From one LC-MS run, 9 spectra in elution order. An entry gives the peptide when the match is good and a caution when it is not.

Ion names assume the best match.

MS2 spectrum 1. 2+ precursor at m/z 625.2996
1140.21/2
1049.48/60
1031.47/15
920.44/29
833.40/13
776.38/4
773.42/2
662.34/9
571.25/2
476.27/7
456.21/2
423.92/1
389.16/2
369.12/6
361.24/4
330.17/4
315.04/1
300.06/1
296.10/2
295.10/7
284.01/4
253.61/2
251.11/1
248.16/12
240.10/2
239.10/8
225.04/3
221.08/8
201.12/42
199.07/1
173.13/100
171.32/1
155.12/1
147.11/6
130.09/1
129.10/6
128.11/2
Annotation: 147.11 y1 +K | 248.16 y2 +T | 361.24 y3 +L | 476.27 y4 +D | 662.34 y6 +GE | 776.38 y7 +N | 833.40 y8 +G | 920.44 y9 +S | 1049.48 y10 +E | 201.12 b2 +TV | 330.17 b3 +E | 129.10 y1-H2O | 130.09 y1-NH3 | 1031.47 y10-H2O | 456.21 b5-H2O | 173.13 a2
Leading candidate: TVESGNGEDLTK
Assignment confidence: 99%
Bond coverage: 9 of 11 | Source protein: Lariat debranching enzyme (DBR1, Q9UK59) | Organism: Homo sapiens | Observed mass: 1248.585 Da | Stretches of unproven order: T1-V2, G7-E8

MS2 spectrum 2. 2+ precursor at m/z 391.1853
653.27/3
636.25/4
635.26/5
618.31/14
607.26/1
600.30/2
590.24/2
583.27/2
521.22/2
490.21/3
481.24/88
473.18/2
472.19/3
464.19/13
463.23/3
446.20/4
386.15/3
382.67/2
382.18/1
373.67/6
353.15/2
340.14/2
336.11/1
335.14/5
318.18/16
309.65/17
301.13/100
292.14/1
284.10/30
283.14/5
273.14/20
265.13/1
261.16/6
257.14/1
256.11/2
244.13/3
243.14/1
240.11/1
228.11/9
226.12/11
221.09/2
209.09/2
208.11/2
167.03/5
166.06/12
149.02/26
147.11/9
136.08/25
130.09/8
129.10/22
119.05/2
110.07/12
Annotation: 147.11 y1 +K | 261.16 y2 +N | 318.18 y3 +G | 481.24 y4 +Y | 618.31 y5 +H | 309.65 y5^2+ | 301.13 b2 +YH | 464.19 b3 +Y | 521.22 b4 +G | 635.26 b5 +N | 129.10 y1-H2O | 130.09 y1-NH3 | 243.14 y2-H2O | 244.13 y2-NH3 | 463.23 y4-H2O | 273.14 a2 | 607.26 a5 | 382.18 p-H2O^2+ | 382.67 p-NH3^2+ | 221.09 internal YG | 335.14 internal YGN | 472.19 internal HYGN | 110.07 imm H | 136.08 imm Y
Leading candidate: YHYGNK
Assignment confidence: 98%
Bond coverage: 5 of 5 | Observed mass: 780.356 Da | Stretches of unproven order: none

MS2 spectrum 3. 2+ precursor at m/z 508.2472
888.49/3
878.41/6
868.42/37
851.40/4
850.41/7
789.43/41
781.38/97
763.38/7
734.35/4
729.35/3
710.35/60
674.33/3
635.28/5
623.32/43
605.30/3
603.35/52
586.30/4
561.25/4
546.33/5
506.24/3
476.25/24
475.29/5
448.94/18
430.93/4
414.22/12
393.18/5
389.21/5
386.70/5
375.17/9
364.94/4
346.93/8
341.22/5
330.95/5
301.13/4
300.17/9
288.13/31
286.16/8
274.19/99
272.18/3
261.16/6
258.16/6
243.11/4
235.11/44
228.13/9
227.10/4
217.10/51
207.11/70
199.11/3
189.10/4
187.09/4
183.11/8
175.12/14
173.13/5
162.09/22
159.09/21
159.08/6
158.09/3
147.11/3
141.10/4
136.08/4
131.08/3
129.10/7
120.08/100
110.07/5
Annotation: 175.12 y1 +R | 274.19 y2 +V | 389.21 y3 +D | 476.25 y4 +S | 623.32 y5 +F | 710.35 y6 +S | 781.38 y7 +A | 868.42 y8 +S | 235.11 b2 +FS | 393.18 b4 +AS | 158.09 y1-NH3 | 605.30 y5-H2O | 763.38 y7-H2O | 850.41 y8-H2O | 851.40 y8-NH3 | 217.10 b2-H2O | 288.13 b3-H2O | 375.17 b4-H2O | 207.11 a2 | 131.08 internal SA-CO | 159.08 internal SA | 120.08 imm F
Leading candidate: FSASFSDVR
Assignment confidence: 99%
Bond coverage: 8 of 8 | Source protein: Lariat debranching enzyme (DBR1, Q9UK59) | Organism: Homo sapiens | Observed mass: 1014.480 Da | Stretches of unproven order: none

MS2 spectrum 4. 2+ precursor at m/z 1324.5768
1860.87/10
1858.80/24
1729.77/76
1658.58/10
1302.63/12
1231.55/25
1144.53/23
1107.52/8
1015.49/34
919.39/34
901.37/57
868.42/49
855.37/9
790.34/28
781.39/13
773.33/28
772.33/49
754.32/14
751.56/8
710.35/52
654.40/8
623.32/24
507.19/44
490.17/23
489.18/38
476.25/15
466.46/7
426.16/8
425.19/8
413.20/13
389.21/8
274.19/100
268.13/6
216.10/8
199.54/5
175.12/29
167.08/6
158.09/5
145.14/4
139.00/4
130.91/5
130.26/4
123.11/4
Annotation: 175.12 y1 +R | 274.19 y2 +V | 389.21 y3 +D | 476.25 y4 +S | 623.32 y5 +F | 710.35 y6 +S | 781.39 y7 +A | 868.42 y8 +S | 1015.49 y9 +F | 1144.53 y10 +E | 1231.55 y11 +S | 1729.77 y16 | 1858.80 y17 +E | 507.19 b5 | 790.34 b8 +PSV | 919.39 b9 +E | 158.09 y1-NH3 | 489.18 b5-H2O | 490.17 b5-NH3 | 772.33 b8-H2O | 773.33 b8-NH3 | 901.37 b9-H2O | 216.10 internal NT | 413.20 internal PSVE
Leading candidate: SGM[+15.9949]NTPSVEPSDQASEFSASFSDVR
Assignment confidence: 99%
Bond coverage: 14 of 24 | Source protein: Lariat debranching enzyme (DBR1, Q9UK59) | Organism: Homo sapiens | Observed mass: 2647.139 Da | Stretches of unproven order: S1-T5, P6-V8, P10-A14

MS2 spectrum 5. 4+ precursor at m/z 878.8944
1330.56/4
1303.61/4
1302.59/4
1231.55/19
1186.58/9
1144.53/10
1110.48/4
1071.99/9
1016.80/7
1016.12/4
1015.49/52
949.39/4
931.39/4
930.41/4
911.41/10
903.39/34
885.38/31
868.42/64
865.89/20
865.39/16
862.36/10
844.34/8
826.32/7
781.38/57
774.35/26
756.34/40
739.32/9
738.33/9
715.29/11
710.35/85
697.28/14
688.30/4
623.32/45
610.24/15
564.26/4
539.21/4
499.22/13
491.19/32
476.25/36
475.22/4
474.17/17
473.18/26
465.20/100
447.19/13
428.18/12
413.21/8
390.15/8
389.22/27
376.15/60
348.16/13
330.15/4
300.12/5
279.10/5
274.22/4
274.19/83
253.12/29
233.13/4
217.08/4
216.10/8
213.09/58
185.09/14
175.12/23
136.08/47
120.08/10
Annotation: 175.12 y1 +R | 274.19 y2 +V | 389.22 y3 +D | 476.25 y4 +S | 623.32 y5 +F | 710.35 y6 +S | 781.38 y7 +A | 868.42 y8 +S | 1015.49 y9 +F | 1144.53 y10 +E | 1231.55 y11 +S | 1302.59 y12 +A | 865.39 y16^2+ | 564.26 y10-NH3^2+ | 185.09 internal PS | 216.10 internal NT | 217.08 internal SE | 300.12 internal PSD | 390.15 internal SGMN | 413.21 internal PSVE | 428.18 internal PSDQ | 499.22 internal PSDQA | 120.08 imm F
Leading candidate: [+42.0106]-EDSIVSAHSGMNTPSVEPSDQASEFSASFSDVR
Assignment confidence: 90%
Bond coverage: 13 of 32 | Source protein: Lariat debranching enzyme (DBR1, Q9UK59) | Organism: Homo sapiens | Observed mass: 3511.548 Da | Stretches of unproven order: E1-E17, P18-Q21

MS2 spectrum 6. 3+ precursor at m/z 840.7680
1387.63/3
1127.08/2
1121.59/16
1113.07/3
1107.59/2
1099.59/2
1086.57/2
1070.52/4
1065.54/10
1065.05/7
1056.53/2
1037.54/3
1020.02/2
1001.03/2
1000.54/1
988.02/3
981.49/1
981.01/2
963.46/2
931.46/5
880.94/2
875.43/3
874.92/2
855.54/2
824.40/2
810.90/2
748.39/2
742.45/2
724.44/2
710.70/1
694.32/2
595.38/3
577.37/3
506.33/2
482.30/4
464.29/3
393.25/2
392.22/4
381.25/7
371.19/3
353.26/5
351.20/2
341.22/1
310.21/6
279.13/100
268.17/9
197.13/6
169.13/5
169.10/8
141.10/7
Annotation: 279.13 y2 +PY | 392.22 y3 +L | 963.46 y17^2+ | 1020.02 y18^2+ +L | 1070.52 y19^2+ +T | 1127.08 y20^2+ +L | 169.10 b2 +AP | 268.17 b3 +V | 381.25 b4 +L | 482.30 b5 +T | 595.38 b6 +L | 742.45 b7 +F | 855.54 b8 +I | 1065.05 b20^2+ | 1121.59 b21^2+ +L | 464.29 b5-H2O | 577.37 b6-H2O | 724.44 b7-H2O | 1056.53 b20-NH3^2+ | 1113.07 b21-NH3^2+ | 141.10 a2 | 353.26 a4 | 169.13 internal PV-CO | 197.13 internal PV | 310.21 internal PVL | 371.19 internal LQE | 1065.54 b20^2+ isotope
Leading candidate: APVLTLFIGGNHEASNHLQELPY
Assignment confidence: 90%
Bond coverage: 9 of 22 | Source protein: Lariat debranching enzyme (DBR1, Q9UK59) | Organism: Homo sapiens | Observed mass: 2519.282 Da | Stretches of unproven order: A1-P2, G9-E20, P22-Y23

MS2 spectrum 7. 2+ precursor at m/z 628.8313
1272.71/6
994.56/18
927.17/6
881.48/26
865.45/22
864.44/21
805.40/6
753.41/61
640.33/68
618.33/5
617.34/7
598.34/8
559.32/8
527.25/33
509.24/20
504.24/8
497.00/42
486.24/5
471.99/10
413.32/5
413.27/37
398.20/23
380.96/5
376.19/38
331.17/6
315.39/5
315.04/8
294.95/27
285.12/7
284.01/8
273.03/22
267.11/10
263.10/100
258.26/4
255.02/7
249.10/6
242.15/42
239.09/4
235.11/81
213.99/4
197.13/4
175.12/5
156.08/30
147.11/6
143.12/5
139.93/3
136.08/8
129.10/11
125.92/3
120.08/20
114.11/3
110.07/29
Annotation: 156.08 y1 +H | 285.12 y2 +E | 398.20 y3 +I | 527.25 y4 +E | 640.33 y5 +L | 753.41 y6 +I | 881.48 y7 +Q | 994.56 y8 +L | 263.10 b2 +DF | 376.19 b3 +L | 504.24 b4 +Q | 617.34 b5 +I | 267.11 y2-H2O | 509.24 y4-H2O | 864.44 y7-NH3 | 486.24 b4-H2O | 235.11 a2 | 242.15 internal LQ | 110.07 imm H | 120.08 imm F | 865.45 y7-NH3 isotope
Leading candidate: DFLQILEIEH
Assignment confidence: 99%
Bond coverage: 8 of 9 | Source protein: Lariat debranching enzyme (DBR1, Q9UK59) | Organism: Homo sapiens | Observed mass: 1255.648 Da | Stretches of unproven order: D1-F2

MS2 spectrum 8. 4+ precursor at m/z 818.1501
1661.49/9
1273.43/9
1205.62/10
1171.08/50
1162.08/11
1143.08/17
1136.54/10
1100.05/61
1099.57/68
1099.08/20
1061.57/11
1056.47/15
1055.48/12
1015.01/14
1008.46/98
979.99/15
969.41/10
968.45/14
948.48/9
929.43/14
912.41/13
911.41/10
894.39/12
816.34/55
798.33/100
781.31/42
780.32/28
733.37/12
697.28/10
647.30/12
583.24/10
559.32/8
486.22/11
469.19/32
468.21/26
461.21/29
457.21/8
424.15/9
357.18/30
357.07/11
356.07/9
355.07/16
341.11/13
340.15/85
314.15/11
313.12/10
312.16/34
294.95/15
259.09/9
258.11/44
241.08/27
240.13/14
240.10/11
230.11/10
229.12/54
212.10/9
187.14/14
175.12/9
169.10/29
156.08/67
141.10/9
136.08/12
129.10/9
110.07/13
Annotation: 156.08 y1 +H | 314.15 y3 +SA | 461.21 y4 +F | 647.30 y5 +W | 911.41 y7 +TY | 1008.46 y8 +P | 1136.54 y9 +K | 1015.01 y17^2+ | 1171.08 y21^2+ | 258.11 b2 +QE | 357.18 b3 +V | 486.22 b4 +E | 816.34 b7 +NN[+0.9840]T | 929.43 b8 +L | 1162.08 y21-H2O^2+ | 240.10 b2-H2O | 241.08 b2-NH3 | 340.15 b3-NH3 | 468.21 b4-H2O | 469.19 b4-NH3 | 583.24 b5-NH3 | 697.28 b6-H2O | 798.33 b7-H2O | 968.45 b9-H2O | 969.41 b9-NH3 | 1055.48 b10-H2O | 230.11 a2 | 141.10 internal PA-CO | 169.10 internal PA | 229.12 internal EV | 240.13 internal PAA | 110.07 imm H | 136.08 imm Y
Leading candidate: QEVENN[+0.9840]TLGSPAASELLEHLKPTYWFSAH
Assignment confidence: 55%
Alternatives: QEVEN[+0.9840]NTLGSPAASELLEHLKPTYWFSAH (35%)
Positional isomers that this scan does not fully resolve.
Source protein: Lariat debranching enzyme (DBR1, Q9UK59) | Organism: Homo sapiens | Observed mass: 3268.571 Da

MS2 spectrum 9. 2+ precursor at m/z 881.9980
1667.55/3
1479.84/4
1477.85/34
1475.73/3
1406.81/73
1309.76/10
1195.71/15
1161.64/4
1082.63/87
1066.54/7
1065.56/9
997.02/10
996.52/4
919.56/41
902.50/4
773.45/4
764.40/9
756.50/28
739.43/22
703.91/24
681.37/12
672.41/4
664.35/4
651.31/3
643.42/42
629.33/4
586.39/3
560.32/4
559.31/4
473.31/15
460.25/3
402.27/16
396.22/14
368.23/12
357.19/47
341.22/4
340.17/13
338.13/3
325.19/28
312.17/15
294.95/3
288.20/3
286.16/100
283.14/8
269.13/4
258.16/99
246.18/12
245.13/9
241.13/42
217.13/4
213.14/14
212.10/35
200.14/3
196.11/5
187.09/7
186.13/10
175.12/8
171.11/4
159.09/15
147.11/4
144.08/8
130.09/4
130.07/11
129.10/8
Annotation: 147.11 y1 +K | 246.18 y2 +V | 402.27 y4 +GV | 473.31 y5 +A | 586.39 y6 +L | 643.42 y7 +G | 756.50 y8 +L | 919.56 y9 +Y | 1082.63 y10 +Y | 1195.71 y11 +I | 1309.76 y12 +N | 1406.81 y13 +P | 703.91 y13^2+ | 1477.85 y14 +A | 739.43 y14^2+ | 286.16 b2 +WV | 357.19 b3 +A | 681.37 b6 +PNI | 129.10 y1-H2O | 130.09 y1-NH3 | 664.35 b6-NH3 | 258.16 a2 | 171.11 internal VA | 212.10 internal PN | 283.14 internal APN | 325.19 internal PNI | 341.22 internal LAGV | 396.22 internal APNI | 764.40 internal PNIYYL | 159.09 imm W
Leading candidate: WVAPNIYYLGLAGVVK
Assignment confidence: 99%
Bond coverage: 13 of 15 | Source protein: Lariat debranching enzyme (DBR1, Q9UK59) | Organism: Homo sapiens | Observed mass: 1761.981 Da | Stretches of unproven order: W1-V2, G13-V14

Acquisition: This sample is of Homo sapiens origin. Fragmentation was done with HCD.